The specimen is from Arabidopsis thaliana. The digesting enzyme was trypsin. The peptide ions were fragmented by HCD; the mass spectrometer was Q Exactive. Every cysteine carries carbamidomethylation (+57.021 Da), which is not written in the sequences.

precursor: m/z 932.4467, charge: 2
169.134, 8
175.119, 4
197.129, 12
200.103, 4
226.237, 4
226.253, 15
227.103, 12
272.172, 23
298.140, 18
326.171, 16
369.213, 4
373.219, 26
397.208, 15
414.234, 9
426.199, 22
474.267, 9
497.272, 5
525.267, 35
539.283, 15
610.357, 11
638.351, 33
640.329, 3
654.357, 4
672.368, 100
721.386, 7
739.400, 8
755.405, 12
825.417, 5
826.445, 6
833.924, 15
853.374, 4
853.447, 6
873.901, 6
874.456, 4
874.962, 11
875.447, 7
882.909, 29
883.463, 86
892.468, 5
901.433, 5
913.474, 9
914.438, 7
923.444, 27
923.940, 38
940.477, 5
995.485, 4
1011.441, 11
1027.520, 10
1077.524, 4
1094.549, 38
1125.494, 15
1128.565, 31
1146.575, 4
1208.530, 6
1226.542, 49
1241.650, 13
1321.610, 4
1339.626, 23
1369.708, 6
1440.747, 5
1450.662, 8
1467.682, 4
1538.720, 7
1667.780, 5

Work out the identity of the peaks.
175.119 → y(1) +R
272.172 → y(2) +P
373.219 → y(3) +T
474.267 → y(4) +T
672.368 → y(6) +PT
1125.494 → y(10)
1226.542 → y(11) +T
1339.626 → y(12) +I
1467.682 → y(13) +Q
1538.720 → y(14) +A
882.909 → y(16)++ +PE
197.129 → b(2) +VP
326.171 → b(3) +E
397.208 → b(4) +A
525.267 → b(5) +Q
638.351 → b(6) +I
739.400 → b(7) +T
853.447 → b(8) +N
940.477 → b(9) +S
654.357 → y(6)-H2O
755.405 → y(7)-H3PO4
826.445 → y(8)-H3PO4
913.474 → y(9)-H3PO4
1027.520 → y(10)-H3PO4
1128.565 → y(11)-H3PO4
1208.530 → y(11)-H2O
1241.650 → y(12)-H3PO4
1321.610 → y(12)-H2O
1369.708 → y(13)-H3PO4
1450.662 → y(13)-NH3
1440.747 → y(14)-H3PO4
833.924 → y(16)-H3PO4++
873.901 → y(16)-H2O++
721.386 → b(7)-H2O
1094.549 → b(11)-H3PO4
169.134 → a(2)
369.213 → a(4)
497.272 → a(5)
610.357 → a(6)
883.463 → precursor-H3PO4++
923.444 → precursor-H2O++
923.940 → precursor-NH3++
200.103 → internal AQ
227.103 → internal PE
298.140 → internal PEA
414.234 → internal AQIT
426.199 → internal PEAQ
539.283 → internal PEAQI
640.329 → internal PEAQIT

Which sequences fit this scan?
VPEAQITNSAT(ph)PTTTPR
Confidence: confident, 99%

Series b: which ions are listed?
b2, b3, b4, b5, b6, b7, b8 and b9.

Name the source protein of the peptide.
SAP domain-containing protein (AXX17_At4g45060, A0A178V0X9), residues 407 to 423; it is shared, with other genes numbering 2.